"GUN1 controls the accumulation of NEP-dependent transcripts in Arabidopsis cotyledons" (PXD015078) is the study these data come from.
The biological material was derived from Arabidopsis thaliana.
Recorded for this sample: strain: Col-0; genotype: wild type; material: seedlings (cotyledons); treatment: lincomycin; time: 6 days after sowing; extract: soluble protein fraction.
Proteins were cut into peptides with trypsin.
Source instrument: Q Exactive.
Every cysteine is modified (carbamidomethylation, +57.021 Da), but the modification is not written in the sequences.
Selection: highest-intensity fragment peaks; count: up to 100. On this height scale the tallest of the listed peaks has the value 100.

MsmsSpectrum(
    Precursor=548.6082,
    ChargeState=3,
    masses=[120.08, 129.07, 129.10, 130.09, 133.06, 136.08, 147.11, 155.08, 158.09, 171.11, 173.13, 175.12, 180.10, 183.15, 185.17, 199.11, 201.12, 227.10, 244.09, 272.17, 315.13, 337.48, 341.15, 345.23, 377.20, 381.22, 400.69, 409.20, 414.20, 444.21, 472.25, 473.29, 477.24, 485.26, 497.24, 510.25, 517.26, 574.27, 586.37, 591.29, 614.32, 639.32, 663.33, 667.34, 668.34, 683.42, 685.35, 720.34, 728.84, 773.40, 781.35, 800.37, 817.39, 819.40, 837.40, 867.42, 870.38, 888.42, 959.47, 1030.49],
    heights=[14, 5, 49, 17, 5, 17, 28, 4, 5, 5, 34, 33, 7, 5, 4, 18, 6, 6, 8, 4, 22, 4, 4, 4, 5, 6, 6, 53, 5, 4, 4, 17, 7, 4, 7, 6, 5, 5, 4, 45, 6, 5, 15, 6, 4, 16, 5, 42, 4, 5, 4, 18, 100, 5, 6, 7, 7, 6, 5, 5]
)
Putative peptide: TVNEAVAAAPENSNTR - firm, 99%
Modifications: none
Chemical formula: C66H110N22O27
Matched intensity: 61%
Bond coverage: 10 of 15
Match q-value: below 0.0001
Neutral mass: 1642.803 Da
Marked peaks: y1 (175.12) | y4 (477.24) | y5 (591.29) | y6 (720.34) | y7 (817.39) | y7 2+ (409.20) | y8 (888.42) | y9 (959.47) | y10 (1030.49) | b2 (201.12) | b4 (444.21) | b6 (614.32) | b7 (685.35) | y1-NH3 (158.09) | y5-NH3 (574.27) | y7-NH3 (800.37) | b5-H2O (497.24) | b7-H2O (667.34) | b7-NH3 (668.34) | a2 (173.13) | int. AV (171.11) | int. PE-CO (199.11) | int. PE (227.10) | int. NE (244.09) | int. NEA (315.13) | int. PEN (341.15) | int. VNEA (414.20)